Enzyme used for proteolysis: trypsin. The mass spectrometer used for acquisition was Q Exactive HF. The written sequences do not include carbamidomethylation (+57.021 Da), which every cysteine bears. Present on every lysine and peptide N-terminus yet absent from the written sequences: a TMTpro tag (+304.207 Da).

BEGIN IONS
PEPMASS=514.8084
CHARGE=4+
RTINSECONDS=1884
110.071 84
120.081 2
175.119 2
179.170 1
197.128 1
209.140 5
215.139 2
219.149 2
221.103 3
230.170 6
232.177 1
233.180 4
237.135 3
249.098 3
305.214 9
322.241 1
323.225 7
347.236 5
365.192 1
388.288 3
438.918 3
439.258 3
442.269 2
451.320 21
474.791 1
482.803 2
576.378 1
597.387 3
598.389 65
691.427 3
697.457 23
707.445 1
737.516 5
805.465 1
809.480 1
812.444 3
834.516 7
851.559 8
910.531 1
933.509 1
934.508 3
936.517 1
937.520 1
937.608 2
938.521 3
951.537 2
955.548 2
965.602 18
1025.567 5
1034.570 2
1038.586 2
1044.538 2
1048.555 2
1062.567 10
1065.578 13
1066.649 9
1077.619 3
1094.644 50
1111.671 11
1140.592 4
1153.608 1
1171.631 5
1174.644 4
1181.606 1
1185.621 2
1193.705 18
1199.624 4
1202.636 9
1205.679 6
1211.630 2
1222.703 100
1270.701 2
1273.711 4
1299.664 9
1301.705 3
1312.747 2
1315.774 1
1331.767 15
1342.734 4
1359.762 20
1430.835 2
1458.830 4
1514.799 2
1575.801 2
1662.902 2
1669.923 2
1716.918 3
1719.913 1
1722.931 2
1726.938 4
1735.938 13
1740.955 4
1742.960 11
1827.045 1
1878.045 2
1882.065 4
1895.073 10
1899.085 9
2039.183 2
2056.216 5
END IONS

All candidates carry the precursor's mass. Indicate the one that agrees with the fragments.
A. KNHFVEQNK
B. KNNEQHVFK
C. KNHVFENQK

B = KNNEQHVFK. The b and y ion matches total 4 for A, 11 for B and 4 for C.

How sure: very strong, 99%
Marked peaks: H immonium (110.07) | F immonium (120.08) | int HV-CO (209.14) | int HV (237.14) | cleaved tag (305.21) | int QHV (365.19) | y1 (451.32) | b3-NH3++ (474.79) | y2 (598.39) | y3 (697.46) | b1 (737.52) | y4 (834.52) | b2 (851.56) | a3 (937.61) | b3 (965.60) | a4 (1066.65) | b4-NH3 (1077.62) | b4 (1094.64) | b5 (1222.70) | a6 (1331.77) | b6-NH3 (1342.73) | b6 (1359.76) | a7 (1430.84) | b7 (1458.83) | precursor (2056.22)